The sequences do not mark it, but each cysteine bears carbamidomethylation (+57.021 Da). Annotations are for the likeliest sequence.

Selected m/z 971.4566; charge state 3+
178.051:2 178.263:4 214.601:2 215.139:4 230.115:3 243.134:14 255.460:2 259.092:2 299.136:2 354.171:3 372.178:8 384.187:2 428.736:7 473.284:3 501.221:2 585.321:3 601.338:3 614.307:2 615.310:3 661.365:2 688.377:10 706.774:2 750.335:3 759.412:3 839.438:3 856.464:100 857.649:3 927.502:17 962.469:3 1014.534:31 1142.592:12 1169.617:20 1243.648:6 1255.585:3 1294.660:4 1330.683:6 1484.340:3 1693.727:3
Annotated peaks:
mz,ion
215.139,a2
230.115,int(TQ)
243.134,b2
259.092,int(EE)
372.178,int(ELE)
384.187,int(QSAP)
428.736,y8++
473.284,y4
501.221,int(ELEE)
601.338,y5
614.307,b5
688.377,y6
759.412,y7
839.438,y8-NH3
856.464,y8
927.502,y9
1014.534,y10
1142.592,y11
1243.648,y12
1330.683,y13
Suggested sequence: LELEEPDSANSSFYSTQSAPASQANLR, 90%
Modifications: none | Elemental formula: C123H190N34O48 | Monoisotopic mass: 2911.3472 Da | Precursor mass error: +0.3 ppm | Share of listed intensity explained: 78% | Bond coverage: 12 of 26 | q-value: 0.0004 | Protein match: Nuclear mitotic apparatus protein 1 (Numa1, E9Q7G0) | Location: 1805-1831 | Protein's organism: Mus musculus | Precursor neutral mass: 2911.348 Da | Residues whose order the peaks leave open: L1-E2, L3-E5, P6-Y14, A24-R27

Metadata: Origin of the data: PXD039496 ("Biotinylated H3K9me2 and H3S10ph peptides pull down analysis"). Taxon: Mus musculus. Recorded for this sample: strain: EGFP-SSC cell line; material: spermatogonial stem cell lysate; treatment: H3K9me2 peptide bait; time: 48 h differentiation co-culture; extract: biotin-streptavidin peptide pull-down, on-bead digest. enzyme=trypsin. The measurements were made on Orbitrap Fusion Lumos. Note that fragments of known charge are reported as if singly charged.